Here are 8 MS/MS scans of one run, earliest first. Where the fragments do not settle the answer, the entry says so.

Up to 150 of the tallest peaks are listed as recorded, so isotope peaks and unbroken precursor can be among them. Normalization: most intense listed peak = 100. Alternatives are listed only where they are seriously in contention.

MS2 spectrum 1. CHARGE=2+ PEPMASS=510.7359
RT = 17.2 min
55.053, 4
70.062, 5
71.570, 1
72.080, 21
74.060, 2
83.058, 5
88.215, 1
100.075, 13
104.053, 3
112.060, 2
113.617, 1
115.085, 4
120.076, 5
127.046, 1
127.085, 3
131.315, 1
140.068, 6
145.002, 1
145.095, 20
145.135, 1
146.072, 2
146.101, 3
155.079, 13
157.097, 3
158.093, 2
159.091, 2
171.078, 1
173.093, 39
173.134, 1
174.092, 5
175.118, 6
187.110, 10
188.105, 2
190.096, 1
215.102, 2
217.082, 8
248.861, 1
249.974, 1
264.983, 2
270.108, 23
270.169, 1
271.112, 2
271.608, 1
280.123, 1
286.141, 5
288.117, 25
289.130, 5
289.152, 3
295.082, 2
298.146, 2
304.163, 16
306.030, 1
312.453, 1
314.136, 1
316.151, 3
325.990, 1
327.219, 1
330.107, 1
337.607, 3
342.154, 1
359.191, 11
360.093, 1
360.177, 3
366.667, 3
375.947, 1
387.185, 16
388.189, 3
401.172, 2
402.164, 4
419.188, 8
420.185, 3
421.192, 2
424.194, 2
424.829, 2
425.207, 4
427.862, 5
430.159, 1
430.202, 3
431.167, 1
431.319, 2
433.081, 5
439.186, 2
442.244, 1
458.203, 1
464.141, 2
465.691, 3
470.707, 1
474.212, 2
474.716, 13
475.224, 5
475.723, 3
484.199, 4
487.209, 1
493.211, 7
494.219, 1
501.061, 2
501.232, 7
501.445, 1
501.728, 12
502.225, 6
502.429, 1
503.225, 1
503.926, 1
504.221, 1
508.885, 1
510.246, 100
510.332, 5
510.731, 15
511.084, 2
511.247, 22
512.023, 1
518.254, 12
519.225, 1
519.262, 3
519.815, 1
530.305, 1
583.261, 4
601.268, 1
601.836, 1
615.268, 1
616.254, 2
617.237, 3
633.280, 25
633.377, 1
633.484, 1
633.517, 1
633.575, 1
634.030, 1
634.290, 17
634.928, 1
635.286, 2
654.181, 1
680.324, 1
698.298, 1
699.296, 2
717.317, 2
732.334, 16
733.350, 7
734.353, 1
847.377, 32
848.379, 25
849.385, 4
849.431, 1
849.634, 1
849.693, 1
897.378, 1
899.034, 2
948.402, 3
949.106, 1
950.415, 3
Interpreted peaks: 175.118 = y1 +R | 304.163 = y2 +E | 419.188 = y3 +D | 518.254 = y4 +V | 633.280 = y5 +D | 847.377 = y7 +DV | 424.194 = y7^2 | 474.716 = y8^2 +T | 173.093 = b2 +AT | 288.117 = b3 +D | 387.185 = b4 +V | 158.093 = y1-NH3 | 401.172 = y3-H2O | 402.164 = y3-NH3 | 615.268 = y5-H2O | 616.254 = y5-NH3 | 155.079 = b2-H2O | 270.108 = b3-H2O | 484.199 = b5-H2O | 583.261 = b6-H2O | 698.298 = b7-H2O | 145.095 = a2 | 359.191 = a4 | 501.232 = parent-H2O^2 | 501.728 = parent-NH3^2 | 215.102 = int DV | 217.082 = int TD | 316.151 = int TDV | 72.080 = V immonium | 74.060 = T immonium | 271.112 = b3-H2O isotope | 388.189 = b4 isotope | 519.262 = y4 isotope | 699.296 = b7-H2O isotope | 848.379 = y7 isotope | 849.385 = y7 2nd isotope
Interpretation: ATDVDVDER as its M+1 isotope - 99%
Mods: none
Cleavages seen: 8 of 8
Protein: NAD(P)/FAD-dependent oxidoreductase (ndh, I3R533)
Position in protein: 78-86

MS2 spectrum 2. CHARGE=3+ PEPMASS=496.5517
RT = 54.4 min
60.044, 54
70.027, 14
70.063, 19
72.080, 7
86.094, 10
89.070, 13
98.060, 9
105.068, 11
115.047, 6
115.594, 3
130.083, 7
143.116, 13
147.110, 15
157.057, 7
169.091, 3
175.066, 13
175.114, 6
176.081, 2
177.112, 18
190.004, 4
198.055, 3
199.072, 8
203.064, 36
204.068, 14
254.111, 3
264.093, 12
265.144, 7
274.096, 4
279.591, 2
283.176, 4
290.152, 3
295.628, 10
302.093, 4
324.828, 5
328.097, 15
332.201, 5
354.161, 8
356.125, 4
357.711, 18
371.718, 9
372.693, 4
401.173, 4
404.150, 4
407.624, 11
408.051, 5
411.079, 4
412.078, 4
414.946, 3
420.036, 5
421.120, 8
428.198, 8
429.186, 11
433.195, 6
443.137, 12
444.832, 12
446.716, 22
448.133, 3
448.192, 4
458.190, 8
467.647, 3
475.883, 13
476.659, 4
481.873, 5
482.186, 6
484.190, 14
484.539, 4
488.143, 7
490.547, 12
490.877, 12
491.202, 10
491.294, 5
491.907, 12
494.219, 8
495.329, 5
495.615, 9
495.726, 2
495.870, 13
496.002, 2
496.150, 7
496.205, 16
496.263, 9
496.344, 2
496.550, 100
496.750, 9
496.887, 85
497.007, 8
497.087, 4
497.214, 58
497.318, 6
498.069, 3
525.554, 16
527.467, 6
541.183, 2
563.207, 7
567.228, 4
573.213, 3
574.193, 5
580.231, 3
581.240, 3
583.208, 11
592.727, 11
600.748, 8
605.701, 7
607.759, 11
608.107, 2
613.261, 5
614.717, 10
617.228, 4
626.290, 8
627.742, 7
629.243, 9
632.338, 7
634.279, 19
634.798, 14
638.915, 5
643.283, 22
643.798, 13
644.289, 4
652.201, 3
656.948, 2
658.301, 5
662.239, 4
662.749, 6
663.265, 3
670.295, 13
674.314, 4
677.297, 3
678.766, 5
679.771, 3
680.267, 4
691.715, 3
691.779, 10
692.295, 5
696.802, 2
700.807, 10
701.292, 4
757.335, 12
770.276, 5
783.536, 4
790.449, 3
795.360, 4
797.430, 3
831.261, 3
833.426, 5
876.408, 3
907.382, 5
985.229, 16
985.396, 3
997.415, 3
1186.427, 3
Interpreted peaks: no assignments
Interpretation: unidentified

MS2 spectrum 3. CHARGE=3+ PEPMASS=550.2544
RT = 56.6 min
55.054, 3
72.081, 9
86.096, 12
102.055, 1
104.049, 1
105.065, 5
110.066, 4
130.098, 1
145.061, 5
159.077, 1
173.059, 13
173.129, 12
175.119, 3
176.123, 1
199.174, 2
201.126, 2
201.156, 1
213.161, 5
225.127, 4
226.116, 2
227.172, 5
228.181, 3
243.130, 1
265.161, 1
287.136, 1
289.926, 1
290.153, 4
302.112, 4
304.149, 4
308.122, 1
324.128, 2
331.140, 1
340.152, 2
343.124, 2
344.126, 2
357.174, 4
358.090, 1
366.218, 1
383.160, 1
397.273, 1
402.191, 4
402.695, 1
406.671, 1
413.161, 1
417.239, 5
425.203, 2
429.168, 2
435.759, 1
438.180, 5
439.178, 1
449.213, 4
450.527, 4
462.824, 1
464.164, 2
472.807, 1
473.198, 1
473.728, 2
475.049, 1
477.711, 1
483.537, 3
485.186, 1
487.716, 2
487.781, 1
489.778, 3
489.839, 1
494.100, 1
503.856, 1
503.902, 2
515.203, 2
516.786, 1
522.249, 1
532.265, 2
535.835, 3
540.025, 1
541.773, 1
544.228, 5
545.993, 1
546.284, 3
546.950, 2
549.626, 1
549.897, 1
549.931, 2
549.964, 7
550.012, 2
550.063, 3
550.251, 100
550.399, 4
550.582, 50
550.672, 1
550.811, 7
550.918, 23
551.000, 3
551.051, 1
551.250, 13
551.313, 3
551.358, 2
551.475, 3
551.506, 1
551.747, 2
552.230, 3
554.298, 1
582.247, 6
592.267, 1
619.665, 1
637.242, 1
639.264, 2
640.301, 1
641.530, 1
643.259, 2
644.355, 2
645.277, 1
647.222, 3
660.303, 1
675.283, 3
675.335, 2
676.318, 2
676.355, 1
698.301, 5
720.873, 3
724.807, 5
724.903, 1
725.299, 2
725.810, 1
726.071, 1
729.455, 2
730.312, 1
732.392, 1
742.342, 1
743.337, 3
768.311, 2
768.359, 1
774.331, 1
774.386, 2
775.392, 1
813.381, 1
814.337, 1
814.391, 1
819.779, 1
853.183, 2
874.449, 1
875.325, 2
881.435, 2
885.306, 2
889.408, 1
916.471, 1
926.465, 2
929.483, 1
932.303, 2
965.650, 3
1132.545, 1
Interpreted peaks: 175.119 = y1 +R | 417.239 = y3 +LE | 546.284 = y4 +E | 675.335 = y5 +E | 774.386 = y6 +V | 582.247 = y9^2 +HVD[Cation:Ca] | 675.283 = y11^2 +GE | 450.527 = y11^3 | 724.807 = y12^2 +V | 201.126 = b2 +SI | 438.180 = b8^2 | 487.716 = b9^2 +V | 552.230 = b10^2 +E | 287.136 = y2-NH3 | 429.168 = b8-H2O^2 | 173.129 = a2 | 550.251 = parent^3 | 324.128 = int GEH | 72.081 = V immonium | 86.096 = L/I immonium | 102.055 = E immonium | 550.582 = parent^3 isotope | 550.918 = parent^3 2nd isotope | 551.250 = parent^3 3rd isotope | 775.392 = y6 isotope
Interpretation: SIVGEHVDVEELER + a calcium ion in place of two protons (+37.947 Da) (site open) - 90%
Protein: A-type ATP synthase subunit I (atpI, I3R1C6)
Position in protein: 298-311

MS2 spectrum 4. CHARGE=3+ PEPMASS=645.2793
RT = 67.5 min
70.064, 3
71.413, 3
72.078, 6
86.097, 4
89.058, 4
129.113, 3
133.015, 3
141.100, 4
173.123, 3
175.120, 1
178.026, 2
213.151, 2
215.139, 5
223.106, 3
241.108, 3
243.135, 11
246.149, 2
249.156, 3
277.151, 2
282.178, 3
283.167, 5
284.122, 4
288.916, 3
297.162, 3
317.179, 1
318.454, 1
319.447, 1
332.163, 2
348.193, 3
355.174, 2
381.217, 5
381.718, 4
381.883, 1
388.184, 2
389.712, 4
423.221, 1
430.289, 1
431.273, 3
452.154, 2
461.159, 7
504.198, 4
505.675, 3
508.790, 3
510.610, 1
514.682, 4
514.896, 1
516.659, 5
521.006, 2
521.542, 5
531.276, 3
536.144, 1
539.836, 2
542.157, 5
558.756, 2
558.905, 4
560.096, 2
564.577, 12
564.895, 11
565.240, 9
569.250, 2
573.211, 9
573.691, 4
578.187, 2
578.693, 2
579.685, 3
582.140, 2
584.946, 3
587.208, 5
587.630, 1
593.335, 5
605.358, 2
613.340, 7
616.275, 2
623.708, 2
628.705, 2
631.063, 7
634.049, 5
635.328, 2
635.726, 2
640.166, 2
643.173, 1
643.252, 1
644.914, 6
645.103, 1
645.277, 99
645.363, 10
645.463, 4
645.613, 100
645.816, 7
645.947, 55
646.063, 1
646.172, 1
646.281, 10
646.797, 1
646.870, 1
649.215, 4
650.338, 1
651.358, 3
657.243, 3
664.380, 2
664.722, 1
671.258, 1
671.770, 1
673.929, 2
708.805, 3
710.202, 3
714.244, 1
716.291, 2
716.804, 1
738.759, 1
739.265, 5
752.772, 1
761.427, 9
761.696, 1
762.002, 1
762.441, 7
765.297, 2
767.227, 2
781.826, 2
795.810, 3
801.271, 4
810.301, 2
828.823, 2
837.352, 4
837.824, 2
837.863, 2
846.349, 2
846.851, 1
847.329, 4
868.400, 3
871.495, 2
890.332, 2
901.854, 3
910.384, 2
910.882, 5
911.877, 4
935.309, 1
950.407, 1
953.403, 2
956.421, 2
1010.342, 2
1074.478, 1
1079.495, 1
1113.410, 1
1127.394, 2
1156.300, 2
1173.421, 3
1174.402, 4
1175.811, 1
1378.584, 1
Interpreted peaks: 175.120 = y1 +R | 593.335 = y5 | 664.380 = y6 +A | 761.427 = y7 +P | 381.217 = y7^2 | 781.826 = y14^2 | 846.349 = y15^2 +E | 910.882 = y16^2 +E | 243.135 = b2 +LE | 1010.342 = b9 | 1173.421 = b10 +Y | 837.352 = y15-H2O^2 | 837.824 = y15-NH3^2 | 901.854 = y16-H2O^2 | 935.309 = b8-H2O | 215.139 = a2 | 645.277 = parent^3 | 70.064 = P immonium | 86.097 = L/I immonium | 129.113 = R immonium | 381.718 = y7^2 isotope | 645.613 = parent^3 isotope | 645.947 = parent^3 2nd isotope | 646.281 = parent^3 3rd isotope | 846.851 = y15^2 isotope
Interpretation: LEEMPGEEGYPAYLAAR, carrying a calcium ion in place of two protons (+37.947 Da) at an undetermined site - 40%

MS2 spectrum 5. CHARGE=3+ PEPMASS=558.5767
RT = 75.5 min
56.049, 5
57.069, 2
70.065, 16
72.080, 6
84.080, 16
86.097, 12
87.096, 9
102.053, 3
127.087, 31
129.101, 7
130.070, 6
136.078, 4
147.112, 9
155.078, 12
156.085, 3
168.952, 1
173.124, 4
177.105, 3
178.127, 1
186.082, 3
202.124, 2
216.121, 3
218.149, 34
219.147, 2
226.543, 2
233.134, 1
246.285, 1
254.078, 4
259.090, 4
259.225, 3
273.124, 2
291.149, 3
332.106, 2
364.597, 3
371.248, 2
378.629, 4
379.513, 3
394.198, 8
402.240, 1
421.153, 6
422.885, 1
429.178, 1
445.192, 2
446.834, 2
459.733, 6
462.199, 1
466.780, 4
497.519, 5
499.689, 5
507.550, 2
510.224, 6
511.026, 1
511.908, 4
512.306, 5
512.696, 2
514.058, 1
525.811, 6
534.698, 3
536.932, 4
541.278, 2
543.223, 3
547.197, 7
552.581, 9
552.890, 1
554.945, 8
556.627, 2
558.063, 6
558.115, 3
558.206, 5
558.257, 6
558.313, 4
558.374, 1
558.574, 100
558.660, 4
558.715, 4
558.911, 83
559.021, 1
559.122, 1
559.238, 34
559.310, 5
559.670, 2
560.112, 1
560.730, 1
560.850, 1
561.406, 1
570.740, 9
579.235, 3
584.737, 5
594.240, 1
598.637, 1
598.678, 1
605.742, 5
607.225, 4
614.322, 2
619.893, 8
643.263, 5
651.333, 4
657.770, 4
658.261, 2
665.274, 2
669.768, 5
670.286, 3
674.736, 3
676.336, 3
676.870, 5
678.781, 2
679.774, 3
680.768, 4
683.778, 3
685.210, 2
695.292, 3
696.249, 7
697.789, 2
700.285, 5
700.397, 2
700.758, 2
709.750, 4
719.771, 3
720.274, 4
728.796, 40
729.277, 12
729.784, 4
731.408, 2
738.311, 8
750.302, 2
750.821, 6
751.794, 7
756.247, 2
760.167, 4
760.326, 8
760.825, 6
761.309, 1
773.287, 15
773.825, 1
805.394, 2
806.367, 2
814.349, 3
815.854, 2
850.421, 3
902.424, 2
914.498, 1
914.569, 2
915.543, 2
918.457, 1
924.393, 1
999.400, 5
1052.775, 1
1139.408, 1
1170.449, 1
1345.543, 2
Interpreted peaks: 147.112 = y1 +K | 218.149 = y2 +A | 805.394 = y7 | 760.326 = y13^2 | 155.078 = b2 +GP | 685.210 = b6 | 756.247 = b7 +A | 129.101 = y1-H2O | 445.192 = y4-NH3 | 394.198 = y7-H2O^2 | 670.286 = y12-NH3^2 | 127.087 = a2 | 558.574 = parent^3 | 70.065 = P immonium | 84.080 = K-NH3 immonium | 86.097 = L/I immonium | 136.078 = Y immonium | 558.911 = parent^3 isotope | 760.825 = y13^2 isotope
Interpretation: GPYAEEAIETLEDAK + a calcium ion in place of two protons (+37.947 Da) (site open) - 40%

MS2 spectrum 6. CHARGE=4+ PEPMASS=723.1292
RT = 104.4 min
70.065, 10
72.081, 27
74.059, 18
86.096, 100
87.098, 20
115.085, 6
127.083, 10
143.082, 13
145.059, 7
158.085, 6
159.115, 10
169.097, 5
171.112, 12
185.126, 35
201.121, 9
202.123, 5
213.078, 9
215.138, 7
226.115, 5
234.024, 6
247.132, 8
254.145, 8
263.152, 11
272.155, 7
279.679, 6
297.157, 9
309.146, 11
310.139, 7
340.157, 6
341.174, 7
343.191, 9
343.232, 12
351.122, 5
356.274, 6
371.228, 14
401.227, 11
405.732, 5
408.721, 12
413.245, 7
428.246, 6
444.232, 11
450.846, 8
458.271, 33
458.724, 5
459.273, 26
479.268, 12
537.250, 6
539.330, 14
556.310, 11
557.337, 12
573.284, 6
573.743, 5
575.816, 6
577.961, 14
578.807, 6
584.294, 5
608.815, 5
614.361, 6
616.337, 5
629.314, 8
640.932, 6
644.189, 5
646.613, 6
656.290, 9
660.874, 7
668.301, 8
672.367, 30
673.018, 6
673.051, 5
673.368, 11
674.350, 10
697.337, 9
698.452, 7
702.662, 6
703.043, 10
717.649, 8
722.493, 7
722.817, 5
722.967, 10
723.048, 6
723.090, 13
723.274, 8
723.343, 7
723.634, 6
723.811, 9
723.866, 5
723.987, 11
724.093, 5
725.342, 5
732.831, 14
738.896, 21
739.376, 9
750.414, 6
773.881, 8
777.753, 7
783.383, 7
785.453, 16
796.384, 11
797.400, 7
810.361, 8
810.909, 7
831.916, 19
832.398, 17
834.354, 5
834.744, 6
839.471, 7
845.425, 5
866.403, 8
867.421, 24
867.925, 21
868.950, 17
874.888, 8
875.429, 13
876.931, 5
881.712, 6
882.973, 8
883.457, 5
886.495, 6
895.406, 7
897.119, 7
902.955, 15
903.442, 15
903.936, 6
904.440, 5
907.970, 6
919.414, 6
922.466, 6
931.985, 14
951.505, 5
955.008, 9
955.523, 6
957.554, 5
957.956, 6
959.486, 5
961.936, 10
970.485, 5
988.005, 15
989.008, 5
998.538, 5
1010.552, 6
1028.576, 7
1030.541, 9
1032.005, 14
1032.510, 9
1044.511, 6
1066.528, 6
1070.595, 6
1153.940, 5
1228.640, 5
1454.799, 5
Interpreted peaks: 458.271 = y4 | 557.337 = y5 +V | 672.367 = y6 +D | 785.453 = y7 +I | 886.495 = y8 +T | 479.268 = y9^2 +A | 1028.576 = y10 +A | 738.896 = y14^2 | 796.384 = y15^2 +D | 831.916 = y16^2 +A | 867.421 = y17^2 +A | 902.955 = y18^2 +A | 959.486 = y19^2 +L | 988.005 = y20^2 +G | 185.126 = b2 +LA | 272.155 = b3 +S | 371.228 = b4 +V | 428.246 = b5 +G | 539.330 = y5-H2O | 1010.552 = y10-H2O | 254.145 = b3-H2O | 343.232 = a4 | 70.065 = P immonium | 72.081 = V immonium | 74.059 = T immonium | 86.096 = L/I immonium | 673.368 = y6 isotope | 867.925 = y17^2 isotope
Interpretation: LASVGITSVSGLAAADPSEIAATIDVPVSR and a sodium ion in place of a proton (+21.982 Da), position not fixed by the fragments - 40%

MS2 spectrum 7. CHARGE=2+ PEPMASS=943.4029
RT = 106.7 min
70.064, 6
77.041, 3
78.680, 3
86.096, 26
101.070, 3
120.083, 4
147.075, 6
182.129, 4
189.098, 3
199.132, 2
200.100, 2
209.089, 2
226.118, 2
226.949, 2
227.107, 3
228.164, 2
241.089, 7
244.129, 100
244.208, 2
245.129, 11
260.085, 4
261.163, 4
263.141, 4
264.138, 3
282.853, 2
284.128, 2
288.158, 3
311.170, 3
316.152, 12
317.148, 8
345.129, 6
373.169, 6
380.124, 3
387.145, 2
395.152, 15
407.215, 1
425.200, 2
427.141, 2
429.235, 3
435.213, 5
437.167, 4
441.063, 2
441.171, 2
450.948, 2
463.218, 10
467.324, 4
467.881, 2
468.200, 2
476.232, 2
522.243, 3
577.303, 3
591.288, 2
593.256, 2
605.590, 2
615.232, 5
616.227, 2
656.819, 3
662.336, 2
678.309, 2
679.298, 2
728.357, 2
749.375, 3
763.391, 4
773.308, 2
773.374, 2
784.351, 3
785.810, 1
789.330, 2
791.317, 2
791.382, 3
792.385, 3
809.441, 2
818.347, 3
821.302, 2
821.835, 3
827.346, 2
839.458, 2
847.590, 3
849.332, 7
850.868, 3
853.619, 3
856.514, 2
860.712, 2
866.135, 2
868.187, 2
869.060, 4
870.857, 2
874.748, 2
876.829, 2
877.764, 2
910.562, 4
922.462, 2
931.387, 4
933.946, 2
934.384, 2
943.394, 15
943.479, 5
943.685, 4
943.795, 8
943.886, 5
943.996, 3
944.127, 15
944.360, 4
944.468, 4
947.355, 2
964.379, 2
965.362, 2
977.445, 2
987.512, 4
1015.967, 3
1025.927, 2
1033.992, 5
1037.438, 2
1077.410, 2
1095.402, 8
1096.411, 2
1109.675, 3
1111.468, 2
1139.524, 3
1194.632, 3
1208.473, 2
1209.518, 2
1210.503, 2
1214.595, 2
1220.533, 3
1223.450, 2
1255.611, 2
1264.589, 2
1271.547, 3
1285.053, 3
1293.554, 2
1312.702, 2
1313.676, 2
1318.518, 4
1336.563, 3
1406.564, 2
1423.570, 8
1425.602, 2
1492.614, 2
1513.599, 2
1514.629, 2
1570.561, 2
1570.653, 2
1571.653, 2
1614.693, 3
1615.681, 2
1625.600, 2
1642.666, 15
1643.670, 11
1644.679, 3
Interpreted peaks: 147.075 = y1 +Q | 244.129 = y2 +P | 373.169 = y3 +E | 593.256 = y5 +GY | 827.346 = y7 +YA | 964.379 = y8 +D[Cation:Na] | 1095.402 = y9 +M | 1208.473 = y10 +L | 1336.563 = y11 +Q | 1423.570 = y12 +S | 1570.653 = y13 +F | 316.152 = b3 +SDI | 463.218 = b4 +F | 678.309 = b6 +SQ | 791.382 = b7 +L | 1293.554 = b11 | 1513.599 = b13 +GY | 1642.666 = b14 +E | 226.118 = y2-H2O | 227.107 = y2-NH3 | 947.355 = y8-NH3 | 1077.410 = y9-H2O | 1318.518 = y11-H2O | 1406.564 = y12-NH3 | 773.374 = b7-H2O | 288.158 = a3 | 763.391 = a7 | 934.384 = parent-H2O^2 | 943.394 = parent^2 | 245.129 = int LM | 70.064 = P immonium | 86.096 = L/I immonium | 101.070 = Q immonium | 120.083 = F immonium | 792.385 = b7 isotope | 1096.411 = y9 isotope | 1571.653 = y13 isotope | 1643.670 = b14 isotope | 1644.679 = b14 2nd isotope
Interpretation: SDIFSQLMDYAGYEPQ + a sodium ion in place of a proton (+21.982 Da) (site open) - 90%
Protein: Membrane protein (aniA, I3R6M2)
Position in protein: 371-386

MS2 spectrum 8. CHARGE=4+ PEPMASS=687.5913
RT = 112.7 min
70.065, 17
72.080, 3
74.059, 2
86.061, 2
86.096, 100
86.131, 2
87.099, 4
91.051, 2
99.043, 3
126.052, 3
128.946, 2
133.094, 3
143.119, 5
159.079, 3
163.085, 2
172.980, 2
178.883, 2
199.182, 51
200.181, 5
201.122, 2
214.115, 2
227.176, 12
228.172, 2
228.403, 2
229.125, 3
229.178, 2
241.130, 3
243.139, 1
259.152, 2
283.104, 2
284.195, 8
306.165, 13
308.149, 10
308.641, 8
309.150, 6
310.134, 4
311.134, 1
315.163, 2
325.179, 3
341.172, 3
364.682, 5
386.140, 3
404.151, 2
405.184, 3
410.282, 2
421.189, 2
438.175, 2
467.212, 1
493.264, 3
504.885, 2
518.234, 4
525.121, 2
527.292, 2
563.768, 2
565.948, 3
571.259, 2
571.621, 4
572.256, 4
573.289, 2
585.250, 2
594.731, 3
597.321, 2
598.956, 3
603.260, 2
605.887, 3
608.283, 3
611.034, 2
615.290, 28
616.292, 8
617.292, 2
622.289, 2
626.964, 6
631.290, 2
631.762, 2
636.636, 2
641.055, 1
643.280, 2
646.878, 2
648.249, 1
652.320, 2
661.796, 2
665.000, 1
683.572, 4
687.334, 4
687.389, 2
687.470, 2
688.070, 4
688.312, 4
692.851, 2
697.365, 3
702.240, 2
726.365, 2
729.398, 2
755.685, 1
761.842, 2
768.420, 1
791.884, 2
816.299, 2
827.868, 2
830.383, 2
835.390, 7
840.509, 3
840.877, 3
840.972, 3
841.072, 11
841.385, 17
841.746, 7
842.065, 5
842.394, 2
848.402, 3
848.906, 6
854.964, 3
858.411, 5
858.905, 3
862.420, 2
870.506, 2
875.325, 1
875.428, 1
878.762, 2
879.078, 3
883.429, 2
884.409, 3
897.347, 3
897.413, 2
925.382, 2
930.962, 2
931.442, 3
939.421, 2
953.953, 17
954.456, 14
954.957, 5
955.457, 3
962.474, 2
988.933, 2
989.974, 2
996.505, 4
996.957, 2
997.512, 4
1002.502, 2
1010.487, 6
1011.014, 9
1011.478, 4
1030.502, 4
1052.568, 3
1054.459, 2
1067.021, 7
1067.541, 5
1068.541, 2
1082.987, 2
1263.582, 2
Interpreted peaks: no assignments
Interpretation: not identified

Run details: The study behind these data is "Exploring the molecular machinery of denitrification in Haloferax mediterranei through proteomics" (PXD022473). Organism: Haloferax mediterranei ATCC 33500. Experimental condition: strain: R-4 (ATCC 33500); material: membrane fraction (detergent micelles); genotype: wild type; treatment: anaerobic with 50 mM nitrate (denitrifying); time: 6 days anaerobic incubation; medium: 20% salt water with 0.5% yeast extract; extract: Triton X-100 solubilised membrane proteins; method: reversed-phase peptide LC, positive ESI QTOF, Auto MS/MS. The proteins had been digested by trypsin. The spectra were recorded with CID fragmentation.